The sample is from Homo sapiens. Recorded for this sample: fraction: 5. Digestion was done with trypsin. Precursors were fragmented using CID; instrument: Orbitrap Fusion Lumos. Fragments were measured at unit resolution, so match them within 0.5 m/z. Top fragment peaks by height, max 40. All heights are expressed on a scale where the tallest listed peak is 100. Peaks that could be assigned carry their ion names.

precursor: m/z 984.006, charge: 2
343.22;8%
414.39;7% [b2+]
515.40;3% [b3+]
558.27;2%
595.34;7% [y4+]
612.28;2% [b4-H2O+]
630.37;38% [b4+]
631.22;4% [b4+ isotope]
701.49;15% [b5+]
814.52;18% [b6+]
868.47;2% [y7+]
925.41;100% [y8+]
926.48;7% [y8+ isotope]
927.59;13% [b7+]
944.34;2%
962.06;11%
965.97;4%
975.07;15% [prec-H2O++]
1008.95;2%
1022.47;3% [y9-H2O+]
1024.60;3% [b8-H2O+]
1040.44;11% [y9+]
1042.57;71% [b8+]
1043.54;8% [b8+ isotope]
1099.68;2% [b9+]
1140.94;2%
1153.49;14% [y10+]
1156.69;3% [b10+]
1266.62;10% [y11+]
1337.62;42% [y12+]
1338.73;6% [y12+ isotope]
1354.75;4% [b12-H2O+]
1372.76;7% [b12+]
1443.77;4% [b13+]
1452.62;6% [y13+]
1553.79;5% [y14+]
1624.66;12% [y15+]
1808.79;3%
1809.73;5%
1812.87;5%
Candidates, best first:
1) [+229.1629]-LATDALLDGGSEAYWR 0.99
Mods: a TMT 6/10/11-plex tag on the N-terminus; Calculated monoisotopic mass: 1965.9999 Da; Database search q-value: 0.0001; Source protein: Protein FAM83A (FAM83A, Q86UY5); Organism: Homo sapiens; Order not fixed by the main ion series: S11-E12, Y14-R16